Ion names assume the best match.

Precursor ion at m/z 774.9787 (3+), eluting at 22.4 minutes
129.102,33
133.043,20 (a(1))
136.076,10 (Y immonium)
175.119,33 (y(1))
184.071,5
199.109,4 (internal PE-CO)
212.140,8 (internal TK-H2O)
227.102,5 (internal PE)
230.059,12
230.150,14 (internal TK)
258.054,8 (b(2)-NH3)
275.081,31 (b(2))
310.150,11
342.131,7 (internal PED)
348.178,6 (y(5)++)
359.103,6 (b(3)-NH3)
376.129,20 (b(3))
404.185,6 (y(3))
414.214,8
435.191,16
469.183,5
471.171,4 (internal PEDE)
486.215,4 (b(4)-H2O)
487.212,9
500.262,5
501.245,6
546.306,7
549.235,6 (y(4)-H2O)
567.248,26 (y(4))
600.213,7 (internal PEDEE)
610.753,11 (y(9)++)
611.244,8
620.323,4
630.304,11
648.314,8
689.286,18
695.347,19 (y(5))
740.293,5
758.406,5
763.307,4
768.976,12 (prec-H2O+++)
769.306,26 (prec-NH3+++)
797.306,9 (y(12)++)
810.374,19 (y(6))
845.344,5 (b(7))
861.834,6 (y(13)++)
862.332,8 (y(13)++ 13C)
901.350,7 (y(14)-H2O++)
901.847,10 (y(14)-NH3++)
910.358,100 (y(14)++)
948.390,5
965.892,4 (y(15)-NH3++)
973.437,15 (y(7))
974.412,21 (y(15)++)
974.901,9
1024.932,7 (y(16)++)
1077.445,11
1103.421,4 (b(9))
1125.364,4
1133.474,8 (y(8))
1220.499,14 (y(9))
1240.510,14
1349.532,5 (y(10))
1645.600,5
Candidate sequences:
- C[Carbamidomethyl]NTKPEDEESC[Carbamidomethyl]YDKYNDR (99%)
Modifications: carbamidomethylation on C1 and carbamidomethylation on C11 | Theoretical neutral mass: 2321.9165 Da | Intensity explained: 70% | Bonds covered: 15 of 17 | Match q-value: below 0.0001 | Taxon: Dicentrarchus labrax | Observed mass: 2321.914 Da

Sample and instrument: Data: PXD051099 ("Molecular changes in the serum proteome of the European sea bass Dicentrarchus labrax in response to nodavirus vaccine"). The sample was sourced from Dicentrarchus labrax. Experimental condition: material: blood serum. Proteins were subjected to digestion with trypsin. Which instrument? Orbitrap Exploris 480.